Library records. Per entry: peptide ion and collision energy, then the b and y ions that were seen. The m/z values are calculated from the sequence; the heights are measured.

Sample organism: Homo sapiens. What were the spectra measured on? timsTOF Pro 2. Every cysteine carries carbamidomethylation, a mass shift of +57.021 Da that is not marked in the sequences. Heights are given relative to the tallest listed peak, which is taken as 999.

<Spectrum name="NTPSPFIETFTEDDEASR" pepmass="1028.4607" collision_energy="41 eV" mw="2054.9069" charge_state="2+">
<mz>262.151 333.188 400.183 577.258 644.304 692.285 757.388 821.327 886.430 922.375 987.478 1170.491 1299.534 1412.618 1656.739</mz>
<intensity>538 724 615 823 571 637 615 538 867 615 439 999 99 198 472</intensity>
<label>"y2" "y3" "b4" "y5" "b6" "y6" "b7" "y7" "b8" "y8" "b9" "y10" "y11" "y12" "y14"</label>
</Spectrum>

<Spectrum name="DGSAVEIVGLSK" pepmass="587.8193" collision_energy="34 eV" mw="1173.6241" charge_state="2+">
<mz>234.145 260.088 331.125 404.250 430.193 503.319 559.236 616.403 745.445 844.514 915.551 1002.583</mz>
<intensity>395 542 681 999 349 403 387 666 643 395 465 201</intensity>
<label>"y2" "b3" "b4" "y4" "b5" "y5" "b6" "y6" "y7" "y8" "y9" "y10"</label>
</Spectrum>

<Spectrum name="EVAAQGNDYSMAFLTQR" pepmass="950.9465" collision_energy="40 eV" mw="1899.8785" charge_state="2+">
<mz>300.155 404.225 499.251 517.309 556.273 664.378 735.415 785.342 866.455 953.487 1116.551 1231.578 1402.642 1530.701</mz>
<intensity>999 277 949 84 269 437 277 453 663 201 76 462 252 201</intensity>
<label>"b3" "y3" "b5" "y4" "b6" "y5" "y6" "b8" "y7" "y8" "y9" "y10" "y12" "y13"</label>
</Spectrum>

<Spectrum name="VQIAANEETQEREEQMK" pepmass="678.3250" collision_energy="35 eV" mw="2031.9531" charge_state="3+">
<mz>228.134 278.153 341.218 406.212 410.703 412.255 475.224 483.293 535.254 539.253 589.777 597.336 654.298 664.297 718.820 726.378 749.860 775.841 811.360 820.398 846.878 903.420 949.441 967.450 1077.499 1178.547 1307.590 1436.632 1550.675 1627.756</mz>
<intensity>392 150 245 283 192 239 195 94 97 206 271 74 177 221 239 230 177 197 634 177 999 925 91 183 265 133 215 106 94 162</intensity>
<label>"b2" "y2" "b3" "y3" "y6(2+)" "b4" "y7(2+)" "b5" "y4" "y8(2+)" "y9(2+)" "b6" "y10(2+)" "y5" "y11(2+)" "b7" "b13(2+)" "y12(2+)" "y13(2+)" "y6" "y14(2+)" "y15(2+)" "y7" "y16(2+)" "y8" "y9" "y10" "y11" "y12" "b14"</label>
</Spectrum>

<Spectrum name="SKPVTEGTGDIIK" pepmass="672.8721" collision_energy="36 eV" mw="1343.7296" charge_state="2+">
<mz>373.281 513.303 545.329 703.398 832.441 933.489 972.463 1129.610</mz>
<intensity>470 674 662 493 999 590 325 590</intensity>
<label>"y3" "b5" "y5" "y7" "y8" "y9" "b10" "y11"</label>
</Spectrum>

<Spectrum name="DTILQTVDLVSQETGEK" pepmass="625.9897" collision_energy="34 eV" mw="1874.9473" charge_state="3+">
<mz>434.225 563.267 571.309 691.326 778.358 830.444 877.426 886.452 1105.537 1305.653</mz>
<intensity>671 716 328 149 999 492 820 656 686 134</intensity>
<label>"y4" "y5" "b5" "y6" "y7" "y15(2+)" "y8" "b8" "y10" "y12"</label>
</Spectrum>

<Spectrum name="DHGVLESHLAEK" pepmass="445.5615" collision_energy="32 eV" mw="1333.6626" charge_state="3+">
<mz>253.093 347.193 460.277 463.751 594.786 597.336 738.342 813.410</mz>
<intensity>450 661 732 830 802 900 324 999</intensity>
<label>"b2" "y3" "y4" "y8(2+)" "b11(2+)" "y5" "b7" "y7"</label>
</Spectrum>